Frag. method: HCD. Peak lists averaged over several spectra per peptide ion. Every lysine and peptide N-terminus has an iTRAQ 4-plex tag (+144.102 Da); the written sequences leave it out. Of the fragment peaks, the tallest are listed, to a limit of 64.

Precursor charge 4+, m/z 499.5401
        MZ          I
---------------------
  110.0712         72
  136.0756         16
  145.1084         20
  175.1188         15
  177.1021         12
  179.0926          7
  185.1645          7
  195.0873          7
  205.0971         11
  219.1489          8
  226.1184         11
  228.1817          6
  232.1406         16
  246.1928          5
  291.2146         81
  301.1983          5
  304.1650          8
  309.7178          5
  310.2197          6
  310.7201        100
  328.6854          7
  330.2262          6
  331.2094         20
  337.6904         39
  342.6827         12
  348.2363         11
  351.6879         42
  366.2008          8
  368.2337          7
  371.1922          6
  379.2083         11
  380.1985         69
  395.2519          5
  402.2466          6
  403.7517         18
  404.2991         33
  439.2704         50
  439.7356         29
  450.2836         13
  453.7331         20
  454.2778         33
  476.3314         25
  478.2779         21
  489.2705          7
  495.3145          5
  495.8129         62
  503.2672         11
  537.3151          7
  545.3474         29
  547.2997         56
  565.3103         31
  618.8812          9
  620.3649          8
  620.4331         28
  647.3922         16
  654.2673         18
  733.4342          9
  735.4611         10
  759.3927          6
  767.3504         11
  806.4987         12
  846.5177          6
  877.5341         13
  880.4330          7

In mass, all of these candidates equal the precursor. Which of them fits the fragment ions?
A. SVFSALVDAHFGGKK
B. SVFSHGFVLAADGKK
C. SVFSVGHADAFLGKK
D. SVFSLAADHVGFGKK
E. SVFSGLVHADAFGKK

Choice B (SVFSHGFVLAADGKK). Matches (b and y ions) = 7 for A, 22 for B, 8 for C, 7 for D and 7 for E.

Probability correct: 99%
Explained peaks:
m/z 110.07: imm. H
m/z 145.11: whole tag
m/z 177.10: internal GF-CO
m/z 195.09: internal HG
m/z 205.10: internal GF
m/z 232.14: b1
m/z 291.21: y1
m/z 304.17: internal GFV
m/z 310.72: y3 2+
m/z 330.23: internal GK
m/z 331.21: b2
m/z 342.68: b5-H2O 2+
m/z 351.69: b5 2+
m/z 368.23: y4 2+
m/z 371.19: b6-H2O 2+
m/z 380.20: b6 2+
m/z 403.75: y5 2+
m/z 439.27: y6 2+
m/z 450.28: a3
m/z 453.73: b7 2+
m/z 478.28: b3
m/z 495.81: y7 2+
m/z 503.27: b8 2+
m/z 537.32: a4
m/z 545.35: y8 2+
m/z 547.30: b4-H2O
m/z 565.31: b4
m/z 618.88: y9 2+
m/z 620.43: y3
m/z 647.39: y10 2+
m/z 735.46: y4
m/z 759.39: b6
m/z 806.50: y5
m/z 877.53: y6